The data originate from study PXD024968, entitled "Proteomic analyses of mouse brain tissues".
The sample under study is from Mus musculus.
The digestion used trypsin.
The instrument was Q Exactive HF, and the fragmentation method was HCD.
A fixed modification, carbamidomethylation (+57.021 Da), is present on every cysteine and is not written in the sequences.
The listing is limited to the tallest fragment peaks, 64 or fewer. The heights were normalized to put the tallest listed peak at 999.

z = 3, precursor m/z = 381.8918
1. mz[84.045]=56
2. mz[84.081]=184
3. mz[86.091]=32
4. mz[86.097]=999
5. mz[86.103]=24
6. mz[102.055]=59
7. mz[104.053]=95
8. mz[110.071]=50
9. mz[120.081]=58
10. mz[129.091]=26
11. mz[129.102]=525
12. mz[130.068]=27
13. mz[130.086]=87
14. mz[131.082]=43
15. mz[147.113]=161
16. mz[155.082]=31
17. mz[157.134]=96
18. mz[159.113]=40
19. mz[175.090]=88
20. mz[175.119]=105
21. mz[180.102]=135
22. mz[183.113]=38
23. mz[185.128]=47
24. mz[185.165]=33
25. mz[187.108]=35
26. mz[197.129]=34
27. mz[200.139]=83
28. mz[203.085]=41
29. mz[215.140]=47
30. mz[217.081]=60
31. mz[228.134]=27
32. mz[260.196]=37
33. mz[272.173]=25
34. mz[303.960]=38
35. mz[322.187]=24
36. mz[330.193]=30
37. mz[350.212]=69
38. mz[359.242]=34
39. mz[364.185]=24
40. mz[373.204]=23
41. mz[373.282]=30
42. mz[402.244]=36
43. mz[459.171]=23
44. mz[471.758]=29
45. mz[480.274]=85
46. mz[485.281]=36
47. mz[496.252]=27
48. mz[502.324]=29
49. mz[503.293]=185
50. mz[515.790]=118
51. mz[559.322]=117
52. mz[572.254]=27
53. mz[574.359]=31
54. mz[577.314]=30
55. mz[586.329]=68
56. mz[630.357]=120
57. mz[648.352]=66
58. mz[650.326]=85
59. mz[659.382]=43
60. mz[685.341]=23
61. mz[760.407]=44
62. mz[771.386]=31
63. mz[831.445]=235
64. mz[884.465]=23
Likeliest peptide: IAKAEEELIK
Confidence: 0.99
Mods: none | Molecular formula: C51H90N12O17 | Theoretical neutral mass: 1142.6547 Da | Intensity explained: 56% | Bond coverage: 8 of 9 | Measured neutral mass: 1142.654 Da | Order taken from the database: none
Peak assignments: 147.113 y1 +K; 260.196 y2 +I; 373.282 y3 +L; 502.324 y4 +E; 760.407 y6 +EE; 831.445 y7 +A; 480.274 y8++ +K; 515.790 y9++ +A; 185.128 b2 +IA; 771.386 b7; 884.465 b8 +L; 129.102 y1-H2O; 130.086 y1-NH3; 471.758 y8-NH3++; 157.134 a2; 459.171 int(AEEE); 84.045 Imm-E-H2O; 84.081 Imm-K-NH3; 86.097 Imm-L/I; 102.055 Imm-E